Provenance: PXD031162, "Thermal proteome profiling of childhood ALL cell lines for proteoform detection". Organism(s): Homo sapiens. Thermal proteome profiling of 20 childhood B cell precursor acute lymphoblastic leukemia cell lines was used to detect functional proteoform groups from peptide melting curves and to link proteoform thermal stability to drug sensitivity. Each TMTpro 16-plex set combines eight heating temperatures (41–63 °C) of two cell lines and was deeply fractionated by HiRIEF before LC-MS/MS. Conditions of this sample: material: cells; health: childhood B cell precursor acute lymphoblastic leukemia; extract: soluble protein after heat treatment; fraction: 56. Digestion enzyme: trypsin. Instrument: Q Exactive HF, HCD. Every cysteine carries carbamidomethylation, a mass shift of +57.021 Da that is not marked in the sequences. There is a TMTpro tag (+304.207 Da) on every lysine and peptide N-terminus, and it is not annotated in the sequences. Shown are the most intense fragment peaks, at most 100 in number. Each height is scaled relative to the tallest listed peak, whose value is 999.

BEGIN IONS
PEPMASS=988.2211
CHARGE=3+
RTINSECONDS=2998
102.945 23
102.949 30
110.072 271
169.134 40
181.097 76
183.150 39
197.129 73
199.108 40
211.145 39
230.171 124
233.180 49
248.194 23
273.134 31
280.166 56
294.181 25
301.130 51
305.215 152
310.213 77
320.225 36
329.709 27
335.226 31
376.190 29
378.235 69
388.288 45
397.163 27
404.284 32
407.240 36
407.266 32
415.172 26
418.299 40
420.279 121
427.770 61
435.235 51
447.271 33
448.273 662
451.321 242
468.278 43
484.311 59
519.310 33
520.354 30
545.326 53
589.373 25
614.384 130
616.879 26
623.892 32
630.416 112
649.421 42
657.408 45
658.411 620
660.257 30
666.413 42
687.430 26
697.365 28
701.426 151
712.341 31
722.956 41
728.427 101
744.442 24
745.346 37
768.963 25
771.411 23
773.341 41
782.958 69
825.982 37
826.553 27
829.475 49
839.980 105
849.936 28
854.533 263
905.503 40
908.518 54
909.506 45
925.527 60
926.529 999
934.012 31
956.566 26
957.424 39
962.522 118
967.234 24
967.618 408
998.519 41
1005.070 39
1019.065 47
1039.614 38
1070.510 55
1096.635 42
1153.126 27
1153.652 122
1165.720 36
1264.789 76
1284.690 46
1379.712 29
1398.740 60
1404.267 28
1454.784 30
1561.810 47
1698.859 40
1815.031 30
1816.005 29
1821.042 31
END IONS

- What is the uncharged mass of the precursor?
  2961.641 Da, the result of (m/z minus 1.00728) times 3.

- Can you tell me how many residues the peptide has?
  It has 21 residues.

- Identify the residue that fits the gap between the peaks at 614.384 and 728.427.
  Gap 114.043: asparagine (N), residue mass 114.043.

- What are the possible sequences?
  1. E(me)PIPVLPTVHYNMGGIPTNYK (prob. 90%)

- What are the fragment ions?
  451.321 [y(1)] | 614.384 [y(2)] | 728.427 [y(3)] | 829.475 [y(4)] | 926.529 [y(5)] | 1039.614 [y(6)] | 1096.635 [y(7)] | 1153.652 [y(8)] | 1284.690 [y(9)] | 1398.740 [y(10)] | 1561.810 [y(11)] | 1698.859 [y(12)] | 849.936 [y(12) 2+] | 998.519 [y(15) 2+] | 1153.126 [y(18) 2+] | 448.273 [b(1)] | 545.326 [b(2)] | 658.411 [b(3)] | 854.533 [b(5)] | 967.618 [b(6)] | 1165.720 [b(8)] | 1264.789 [b(9)] | 701.426 [b(10) 2+] | 782.958 [b(11) 2+] | 839.980 [b(12) 2+] | 905.503 [b(13) 2+] | 934.012 [b(14) 2+] | 962.522 [b(15) 2+] | 1019.065 [b(16) 2+] | 908.518 [y(5)-H2O] | 909.506 [y(5)-NH3] | 420.279 [a(1)] | 630.416 [a(3)] | 169.134 [internal PV-CO] | 181.097 [internal PT-H2O] | 183.150 [internal PI-CO] | 197.129 [internal PV] | 199.108 [internal PT] | 211.145 [internal PI] | 273.134 [internal HY-CO] | 301.130 [internal HY] | 310.213 [internal IPV] | 407.266 [internal PIPV] | 415.172 [internal HYN] | 435.235 [internal PTVH] | 520.354 [internal PIPVL] | 712.341 [internal PTVHYN] | 110.072 [immonium H] | 305.215 [whole tag]